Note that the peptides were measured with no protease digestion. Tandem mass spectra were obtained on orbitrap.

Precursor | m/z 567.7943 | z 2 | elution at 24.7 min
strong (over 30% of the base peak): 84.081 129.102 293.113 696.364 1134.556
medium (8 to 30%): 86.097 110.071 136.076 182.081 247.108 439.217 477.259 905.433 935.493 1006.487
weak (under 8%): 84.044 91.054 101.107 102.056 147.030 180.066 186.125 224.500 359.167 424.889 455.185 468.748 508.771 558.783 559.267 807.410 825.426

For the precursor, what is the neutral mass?
1133.574 Da, which is the difference m/z − 1.00728 multiplied by 2.

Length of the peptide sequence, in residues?
Peptide length = 9 residues.

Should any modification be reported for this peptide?
The answer is no.

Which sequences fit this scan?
{"KTDTHLKEY": "99%"}

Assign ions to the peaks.
84.081: imm. K-NH3; 696.364: b(6); 293.113: y(2)-H2O; 136.076: imm. Y; 110.071: imm. H; 935.493: b(8)-H2O; 182.081: y(1); 905.433: y(7); 439.217: y(3); 1006.487: y(8); 477.259: b(8)²⁺; 86.097: imm. L/I; 455.185: int(TDTH); 558.783: p-H2O²⁺; 84.044: imm. E-H2O; 102.056: imm. E; 101.107: a(1); 468.748: b(8)-NH3²⁺

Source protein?
Dynein axonemal intermediate chain 3 (DNAI3, Q8IWG1), residues 317 to 325.

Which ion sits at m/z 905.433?
m/z 905.433 is labelled y(7), which refers to the last 7 residues (DTHLKEY), charge 1+.

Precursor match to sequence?
The mass error is +2.1 ppm, as the calculated m/z is 567.7931.